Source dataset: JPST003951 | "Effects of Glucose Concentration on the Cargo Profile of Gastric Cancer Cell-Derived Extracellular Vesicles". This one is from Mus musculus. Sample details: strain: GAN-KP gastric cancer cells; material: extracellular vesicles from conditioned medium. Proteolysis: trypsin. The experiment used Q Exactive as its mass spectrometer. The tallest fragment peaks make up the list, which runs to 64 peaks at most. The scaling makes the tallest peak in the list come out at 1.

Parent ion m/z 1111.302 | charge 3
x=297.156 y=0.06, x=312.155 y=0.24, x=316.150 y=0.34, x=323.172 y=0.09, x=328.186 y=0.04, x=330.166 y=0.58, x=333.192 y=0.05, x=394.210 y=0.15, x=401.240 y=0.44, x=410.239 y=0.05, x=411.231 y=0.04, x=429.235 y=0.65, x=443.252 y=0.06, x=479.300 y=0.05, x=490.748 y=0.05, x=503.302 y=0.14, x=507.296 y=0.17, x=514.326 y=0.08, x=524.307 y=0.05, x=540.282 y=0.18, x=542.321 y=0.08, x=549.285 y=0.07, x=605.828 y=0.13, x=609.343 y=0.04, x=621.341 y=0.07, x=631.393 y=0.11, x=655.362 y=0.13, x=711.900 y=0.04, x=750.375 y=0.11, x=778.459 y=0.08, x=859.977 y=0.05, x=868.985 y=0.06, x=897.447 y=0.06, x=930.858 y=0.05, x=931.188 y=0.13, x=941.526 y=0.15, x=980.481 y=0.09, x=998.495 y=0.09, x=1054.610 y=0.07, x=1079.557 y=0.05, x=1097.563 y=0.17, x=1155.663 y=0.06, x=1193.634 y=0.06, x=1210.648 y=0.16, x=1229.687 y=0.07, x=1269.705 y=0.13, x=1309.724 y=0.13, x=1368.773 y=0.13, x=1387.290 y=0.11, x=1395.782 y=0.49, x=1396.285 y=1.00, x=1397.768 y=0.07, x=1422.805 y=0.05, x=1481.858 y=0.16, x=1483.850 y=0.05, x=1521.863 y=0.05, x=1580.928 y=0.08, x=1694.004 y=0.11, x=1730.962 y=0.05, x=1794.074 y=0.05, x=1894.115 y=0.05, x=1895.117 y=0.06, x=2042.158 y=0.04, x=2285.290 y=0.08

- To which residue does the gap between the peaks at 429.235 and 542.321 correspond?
  The peaks are 113.086 apart, matching leucine or isoleucine (L/I) with residue mass 113.084.

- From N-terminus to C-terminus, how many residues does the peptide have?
  Peptide length = 29 residues.

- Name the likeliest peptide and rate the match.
  ITDVIPPQAINEFTVLVLVNTIYFKGLWK
Chance of being right: 99%

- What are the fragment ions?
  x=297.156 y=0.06 int(PQA), x=312.155 y=0.24 b3-H2O, x=316.150 y=0.34 int(TDV), x=323.172 y=0.09 int(PPQ), x=328.186 y=0.04 int(DVI), x=330.166 y=0.58 b3, x=333.192 y=0.05 y2, x=394.210 y=0.15 int(PPQA), x=401.240 y=0.44 a4, x=410.239 y=0.05 int(PQAI), x=411.231 y=0.04 b4-H2O, x=429.235 y=0.65 b4, x=443.252 y=0.06 ?, x=479.300 y=0.05 ?, x=490.748 y=0.05 ?, x=503.302 y=0.14 y4, x=507.296 y=0.17 int(PPQAI), x=514.326 y=0.08 a5, x=524.307 y=0.05 b5-H2O, x=540.282 y=0.18 ?, x=542.321 y=0.08 b5, x=549.285 y=0.07 ?, x=605.828 y=0.13 ?, x=609.343 y=0.04 ?, x=621.341 y=0.07 int(PPQAIN), x=631.393 y=0.11 y5, x=655.362 y=0.13 ?, x=711.900 y=0.04 ?, x=750.375 y=0.11 ?, x=778.459 y=0.08 y6, x=859.977 y=0.05 ?, x=868.985 y=0.06 ?, x=897.447 y=0.06 ?, x=930.858 y=0.05 ?, x=931.188 y=0.13 ?, x=941.526 y=0.15 y7, x=980.481 y=0.09 ?, x=998.495 y=0.09 ?, x=1054.610 y=0.07 y8, x=1079.557 y=0.05 ?, x=1097.563 y=0.17 ?, x=1155.663 y=0.06 y9, x=1193.634 y=0.06 ?, x=1210.648 y=0.16 ?, x=1229.687 y=0.07 ?, x=1269.705 y=0.13 y10, x=1309.724 y=0.13 ?, x=1368.773 y=0.13 y11, x=1387.290 y=0.11 y24-NH3 2+, x=1395.782 y=0.49 y24 2+, x=1396.285 y=1.00 y24 2+ M+1, x=1397.768 y=0.07 ?, x=1422.805 y=0.05 ?, x=1481.858 y=0.16 y12, x=1483.850 y=0.05 ?, x=1521.863 y=0.05 ?, x=1580.928 y=0.08 y13, x=1694.004 y=0.11 y14, x=1730.962 y=0.05 ?, x=1794.074 y=0.05 ?, x=1894.115 y=0.05 y16, x=1895.117 y=0.06 y16 M+1, x=2042.158 y=0.04 ?, x=2285.290 y=0.08 ?